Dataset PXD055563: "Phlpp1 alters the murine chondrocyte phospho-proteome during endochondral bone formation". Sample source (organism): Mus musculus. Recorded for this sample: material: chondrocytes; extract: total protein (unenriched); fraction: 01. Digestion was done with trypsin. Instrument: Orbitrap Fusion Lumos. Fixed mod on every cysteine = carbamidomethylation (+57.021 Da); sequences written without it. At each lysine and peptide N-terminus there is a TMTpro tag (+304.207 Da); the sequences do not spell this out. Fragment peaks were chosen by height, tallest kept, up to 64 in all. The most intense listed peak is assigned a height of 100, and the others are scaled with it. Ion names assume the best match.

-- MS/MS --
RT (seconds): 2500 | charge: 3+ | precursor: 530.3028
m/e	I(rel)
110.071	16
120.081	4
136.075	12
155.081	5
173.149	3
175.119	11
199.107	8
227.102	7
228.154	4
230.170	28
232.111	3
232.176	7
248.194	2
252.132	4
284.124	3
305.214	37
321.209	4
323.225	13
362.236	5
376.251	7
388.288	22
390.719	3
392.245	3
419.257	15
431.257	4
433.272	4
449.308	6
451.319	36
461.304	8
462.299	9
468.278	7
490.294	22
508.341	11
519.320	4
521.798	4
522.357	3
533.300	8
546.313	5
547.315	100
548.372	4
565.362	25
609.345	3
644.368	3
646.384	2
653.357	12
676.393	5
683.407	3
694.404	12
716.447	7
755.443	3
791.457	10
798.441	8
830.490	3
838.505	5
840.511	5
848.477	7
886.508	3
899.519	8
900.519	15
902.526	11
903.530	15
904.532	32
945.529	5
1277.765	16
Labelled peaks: 155.08 = internal-GP, 199.11 = internal-PE-CO, 227.10 = internal-PE, 252.13 = internal-GPP, 284.12 = internal-GPE, 305.21 = intact tag, 362.24 = b1, 419.26 = b2, 451.32 = y1, 462.30 = a3, 490.29 = b3, 508.34 = y2, 519.32 = a4, 521.80 = y8++, 547.32 = b4, 565.36 = y3, 644.37 = b5, 676.39 = y4-H2O, 694.40 = y4, 791.46 = y5, 798.44 = b7, 848.48 = y6, 945.53 = y7
Proposed sequence: GGAGPPGPEGGK (confidence 99%)
Mods: only the fixed ones | Elemental formula: C57[13C]14H115N15[15N]4O21 | Error: -0.0 ppm | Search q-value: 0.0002 | Source protein: Collagen alpha-1(III) chain (Col3a1, P08121) | Location: 695-706 | Order taken from the database: none